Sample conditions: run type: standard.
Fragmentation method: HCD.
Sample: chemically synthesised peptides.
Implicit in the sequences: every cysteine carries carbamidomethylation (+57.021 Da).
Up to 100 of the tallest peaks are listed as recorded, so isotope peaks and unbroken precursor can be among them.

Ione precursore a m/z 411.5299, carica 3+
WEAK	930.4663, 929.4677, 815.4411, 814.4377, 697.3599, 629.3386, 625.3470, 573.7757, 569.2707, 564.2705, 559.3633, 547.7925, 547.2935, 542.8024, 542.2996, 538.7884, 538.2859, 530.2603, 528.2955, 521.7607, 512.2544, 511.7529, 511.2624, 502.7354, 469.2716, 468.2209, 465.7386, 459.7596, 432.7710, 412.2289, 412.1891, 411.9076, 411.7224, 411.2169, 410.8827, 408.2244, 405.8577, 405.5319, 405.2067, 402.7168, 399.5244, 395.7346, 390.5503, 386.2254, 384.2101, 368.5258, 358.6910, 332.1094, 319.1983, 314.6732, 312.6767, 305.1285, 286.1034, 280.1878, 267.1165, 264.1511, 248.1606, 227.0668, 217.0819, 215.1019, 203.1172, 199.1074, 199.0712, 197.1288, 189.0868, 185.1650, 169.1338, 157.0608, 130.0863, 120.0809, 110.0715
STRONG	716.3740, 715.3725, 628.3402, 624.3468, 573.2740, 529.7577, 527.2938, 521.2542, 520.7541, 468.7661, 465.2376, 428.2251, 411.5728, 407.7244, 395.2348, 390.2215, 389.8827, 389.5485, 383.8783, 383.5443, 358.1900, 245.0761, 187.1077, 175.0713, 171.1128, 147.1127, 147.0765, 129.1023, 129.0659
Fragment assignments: y1 +K (147.1127); y2 +T (248.1606); y3 +A (319.1983); y5 +HA (527.2938); y5²⁺ (264.1511); y6 +T (628.3402); y6²⁺ (314.6732); y7 +S (715.3725); y7²⁺ (358.1900); y8 +V (814.4377); y8²⁺ (407.7244); y9 +D (929.4677); y9²⁺ (465.2376); y10²⁺ +E (529.7577); y11²⁺ +S (573.2740); b2 +SS (175.0713); y1-H2O (129.1023); y1-NH3 (130.0863); y4-NH3²⁺ (187.1077); y7-H2O (697.3599); y10-H2O²⁺ (520.7541); y11-H2O²⁺ (564.2705); b2-H2O (157.0608); b3-H2O (286.1034); a2 (147.0765); precursor-NH3³⁺ (405.8577); internal ST (189.0868); internal SE-H2O (199.0712); internal DV (215.1019); internal SE (217.0819); internal ED-H2O (227.0668); internal ED (245.0761); internal SED (332.1094); imm H (110.0715); y7²⁺+i (358.6910); y8²⁺+i (408.2244); y9²⁺+i (465.7386); y10-H2O²⁺+i (521.2542); y10-H2O²⁺+2i (521.7607); y5+i (528.2955); y10²⁺+i (530.2603); y11²⁺+i (573.7757); y6+i (629.3386); y7+i (716.3740); y8+i (815.4411); y9+i (930.4663)
Proposed peptide: SSEDVSTHAATK
Confidence: 0.99
Alternatives: none
Modified residues: none
Formula: C49H81N15O22
Theoretical neutral mass: 1231.5681 Da
Bond coverage: 10 of 11
Measured neutral mass: 1231.568 Da